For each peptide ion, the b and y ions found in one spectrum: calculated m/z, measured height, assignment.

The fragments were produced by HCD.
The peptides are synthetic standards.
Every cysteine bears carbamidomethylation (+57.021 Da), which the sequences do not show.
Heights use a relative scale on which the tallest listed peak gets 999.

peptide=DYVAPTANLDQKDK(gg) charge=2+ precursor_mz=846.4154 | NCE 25
BEGIN PEAKS
• 1243.628 <999> = y10
• 378.166 <599> = b3
• 622.318 <589> = y10++
• 657.836 <420> = y11++
• 279.098 <370> = b2
• 1314.665 <230> = y11
• 449.203 <210> = b4
• 974.490 <130> = y7
• 632.336 <100> = y4
• 707.370 <90> = y12++
• 747.363 <90> = y5
• 1045.527 <70> = y8
• 261.156 <50> = y1
• 376.183 <50> = y2
• 504.278 <50> = y3
• 860.447 <50> = y6
• 1146.575 <40> = y9
• 945.468 <30> = b9
END PEAKS

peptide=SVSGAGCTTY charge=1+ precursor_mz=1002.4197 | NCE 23
BEGIN PEAKS
• 816.319 <999> = y8
• 601.229 <440> = y5
• 729.287 <410> = y7
• 821.346 <380> = b9
• 619.250 <300> = b7
• 720.298 <300> = b8
• 544.207 <180> = y4
• 384.177 <110> = y3
• 672.266 <110> = y6
• 459.220 <60> = b6
• 402.198 <50> = b5
• 283.129 <20> = y2
• 915.388 <20> = y9
END PEAKS

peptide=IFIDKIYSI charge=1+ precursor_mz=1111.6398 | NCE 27
BEGIN PEAKS
• 730.450 <999> = b6
• 893.513 <450> = b7
• 617.366 <350> = b5
• 261.160 <280> = b2
• 489.271 <200> = b4
• 980.545 <200> = b8
• 374.244 <100> = b3
• 738.403 <90> = y6
• 623.376 <80> = y5
• 851.487 <50> = y7
• 998.556 <40> = y8
END PEAKS

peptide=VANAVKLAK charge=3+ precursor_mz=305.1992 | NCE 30
BEGIN PEAKS
• 629.434 <999> = y6
• 147.113 <958> = y1
• 331.234 <958> = y3
• 218.150 <902> = y2
• 558.397 <833> = y5
• 459.329 <763> = y4
• 285.156 <361> = b3
• 315.221 <305> = y6++
• 372.242 <305> = y7++
• 171.113 <278> = b2
• 743.477 <166> = y7
• 356.193 <153> = b4
• 407.761 <111> = y8++
END PEAKS

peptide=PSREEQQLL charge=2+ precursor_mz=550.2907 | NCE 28
BEGIN PEAKS
• 428.201 <999> = b7++
• 855.396 <519> = b7
• 727.337 <240> = b6
• 484.743 <210> = b8++
• 245.186 <140> = y2
• 364.172 <110> = b6++
• 599.278 <80> = b5
• 968.480 <80> = b8
• 132.102 <60> = y1
• 341.193 <30> = b3
• 470.236 <30> = b4
• 300.143 <20> = b5++
• 1002.521 <20> = y8
• 373.245 <10> = y3
END PEAKS

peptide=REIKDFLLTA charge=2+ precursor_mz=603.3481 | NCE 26
BEGIN PEAKS
• 508.300 <999> = b8++
• 902.509 <555> = b7
• 558.824 <539> = b9++
• 1015.594 <491> = b8
• 191.103 <460> = y2
• 451.758 <396> = b7++
• 642.357 <190> = b5
• 399.235 <174> = b3
• 527.330 <159> = b4
• 304.187 <143> = y3
• 789.425 <143> = b6
• 395.216 <32> = b6++
• 286.151 <16> = b2
• 807.461 <16> = y7
END PEAKS

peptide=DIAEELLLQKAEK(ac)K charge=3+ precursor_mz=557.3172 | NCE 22
BEGIN PEAKS
• 721.417 <999> = y12++
• 685.898 <160> = y11++
• 229.118 <120> = b2
• 621.377 <80> = y10++
• 556.856 <40> = y9++
• 300.155 <20> = b3
• 500.314 <20> = y8++
• 443.771 <10> = y7++
END PEAKS

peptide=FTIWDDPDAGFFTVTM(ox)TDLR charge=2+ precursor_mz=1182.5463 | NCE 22
BEGIN PEAKS
• 1001.946 <999> = y17++
• 1586.752 <827> = y14
• 752.361 <646> = y6
• 778.341 <525> = b6
• 1058.488 <434> = y18++
• 1303.635 <424> = y11
• 1099.545 <293> = y9
• 663.314 <282> = b5
• 952.477 <272> = y8
• 1612.732 <252> = b14
• 1701.779 <252> = y15
• 1061.457 <232> = b9
• 851.429 <222> = y7
• 1265.547 <222> = b11
• 1816.806 <212> = y16
• 1374.672 <141> = y12
• 1118.479 <101> = b10
• 1246.614 <101> = y10
• 175.119 <91> = y1
• 793.880 <91> = y14++
• 548.287 <81> = b4
• 504.278 <71> = y4
• 651.313 <71> = y5
• 990.420 <71> = b8
• 1412.616 <71> = b12
• 288.203 <61> = y2
• 362.207 <61> = b3
• 403.230 <61> = y3
END PEAKS